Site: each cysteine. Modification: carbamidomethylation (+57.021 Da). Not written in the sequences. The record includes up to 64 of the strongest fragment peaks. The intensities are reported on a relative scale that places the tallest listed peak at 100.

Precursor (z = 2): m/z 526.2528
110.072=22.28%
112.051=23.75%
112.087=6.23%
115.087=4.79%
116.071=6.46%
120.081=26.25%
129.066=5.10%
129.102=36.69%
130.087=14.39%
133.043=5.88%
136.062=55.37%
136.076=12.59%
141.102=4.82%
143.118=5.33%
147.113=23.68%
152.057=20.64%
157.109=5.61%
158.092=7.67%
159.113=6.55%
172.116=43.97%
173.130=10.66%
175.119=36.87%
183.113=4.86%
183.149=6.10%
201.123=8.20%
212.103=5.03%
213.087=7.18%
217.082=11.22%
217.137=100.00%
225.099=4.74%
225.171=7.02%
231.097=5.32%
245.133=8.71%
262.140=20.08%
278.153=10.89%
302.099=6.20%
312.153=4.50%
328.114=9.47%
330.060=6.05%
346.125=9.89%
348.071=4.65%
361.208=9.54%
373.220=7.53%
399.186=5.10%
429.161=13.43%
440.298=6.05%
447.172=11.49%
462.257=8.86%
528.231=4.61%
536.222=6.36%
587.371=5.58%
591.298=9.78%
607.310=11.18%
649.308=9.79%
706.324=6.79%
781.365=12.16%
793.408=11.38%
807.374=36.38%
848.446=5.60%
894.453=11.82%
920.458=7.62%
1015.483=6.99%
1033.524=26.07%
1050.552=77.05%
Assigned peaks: y1 +K at 147.113 | y2 +D at 262.140 | y3 +V at 361.208 | y4 +T at 462.257 | y5 +E at 591.298 | y6 +D at 706.324 | y7 +T at 807.374 | y8 +I at 920.458 | b2 +MI at 245.133 | y1-H2O at 129.102 | y1-NH3 at 130.087 | a2 at 217.137 | internal TDE-H2O at 328.114 | internal TDE at 346.125 | internal TDET at 447.172
Candidate: MITDETVDK
Certainty: 0.99
Mods: none
Elemental formula: C43H74N10O18S
Theoretical neutral mass: 1050.4903 Da
Neutral mass: 1050.491 Da
Stretches of unproven order: none

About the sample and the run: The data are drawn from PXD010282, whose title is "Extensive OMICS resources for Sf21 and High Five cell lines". The study's record names Spodoptera frugiperda and Trichoplusia ni. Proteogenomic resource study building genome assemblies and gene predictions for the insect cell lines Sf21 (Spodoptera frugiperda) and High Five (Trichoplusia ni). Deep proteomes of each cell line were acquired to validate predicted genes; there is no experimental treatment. The sample: strain: Sf21; material: cells; extract: tryptic peptides, high pH reversed-phase prefractionated; method: MaxQuant Andromeda peak list, HCD FTMS. Proteins were subjected to digestion with trypsin. The software merged each recognised isotope cluster into one peak at charge 1.